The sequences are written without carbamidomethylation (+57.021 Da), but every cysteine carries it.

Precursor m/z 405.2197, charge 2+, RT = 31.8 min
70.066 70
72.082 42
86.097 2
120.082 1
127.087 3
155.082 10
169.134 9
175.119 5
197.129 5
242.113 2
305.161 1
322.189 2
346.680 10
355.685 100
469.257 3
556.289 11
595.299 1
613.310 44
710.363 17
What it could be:
- VPGSFFR (0.99)
Elemental formula: C39H56N10O9 | Theoretical neutral mass: 808.4232 Da | Error: +2.1 ppm | Backbone bonds with an ion: 6 of 6 | Protein's organism: Photorhabdus laumondii | Neutral mass: 808.425 Da
Assignments:
70.066	imm P
72.082	imm V
120.082	imm F
127.087	int(PG-CO)
155.082	int(PG)
169.134	a2
175.119	y1
197.129	b2
242.113	int(PGS)
305.161	y2-NH3
322.189	y2
346.680	y6-H2O++
355.685	y6++
469.257	y3
556.289	y4
595.299	y5-H2O
613.310	y5
710.363	y6

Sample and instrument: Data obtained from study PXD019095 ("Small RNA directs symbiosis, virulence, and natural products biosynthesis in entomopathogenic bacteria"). Sample origin: Photorhabdus laumondii. enzyme=trypsin. Run on Q Exactive.